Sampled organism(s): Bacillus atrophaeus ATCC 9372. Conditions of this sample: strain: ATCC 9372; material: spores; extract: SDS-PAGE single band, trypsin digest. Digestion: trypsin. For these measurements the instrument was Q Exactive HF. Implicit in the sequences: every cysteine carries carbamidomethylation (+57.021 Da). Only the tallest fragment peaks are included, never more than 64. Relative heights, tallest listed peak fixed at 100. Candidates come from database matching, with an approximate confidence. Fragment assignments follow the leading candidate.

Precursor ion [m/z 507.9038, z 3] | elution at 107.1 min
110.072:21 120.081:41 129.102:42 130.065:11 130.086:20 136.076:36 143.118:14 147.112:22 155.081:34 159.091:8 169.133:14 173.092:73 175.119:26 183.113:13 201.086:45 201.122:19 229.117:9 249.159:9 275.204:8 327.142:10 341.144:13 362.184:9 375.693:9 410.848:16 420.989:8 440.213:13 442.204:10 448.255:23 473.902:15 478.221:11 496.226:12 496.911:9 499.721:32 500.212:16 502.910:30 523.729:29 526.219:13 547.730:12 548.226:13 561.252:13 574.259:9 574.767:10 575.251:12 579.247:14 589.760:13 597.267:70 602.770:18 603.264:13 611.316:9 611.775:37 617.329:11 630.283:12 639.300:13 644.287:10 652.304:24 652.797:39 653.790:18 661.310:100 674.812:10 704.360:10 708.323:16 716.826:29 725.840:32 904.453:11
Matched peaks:
m/z 147.11: y1
m/z 448.26: y4
m/z 611.32: y5
m/z 561.25: y9^2+
m/z 611.78: y10^2+
m/z 661.31: y11^2+
m/z 201.09: b2
m/z 129.10: y1-H2O
m/z 130.09: y1-NH3
m/z 602.77: y10-H2O^2+
m/z 603.26: y10-NH3^2+
m/z 652.30: y11-H2O^2+
m/z 652.80: y11-NH3^2+
m/z 716.83: y12-H2O^2+
m/z 173.09: a2
m/z 155.08: internal PG
m/z 183.11: internal VT-H2O
m/z 201.12: internal VT
m/z 229.12: internal EV
m/z 120.08: imm. F
m/z 136.08: imm. Y
Sequence: AEVTIEVMYPGFK + a calcium ion in place of two protons (+37.947 Da) (site open) (90%)
Source protein: Deacylase (BATR1942_10265, A0ABM5LYL4) | Location: 278-290 | Taxon: Bacillus atrophaeus | Precursor neutral mass: 1520.690 Da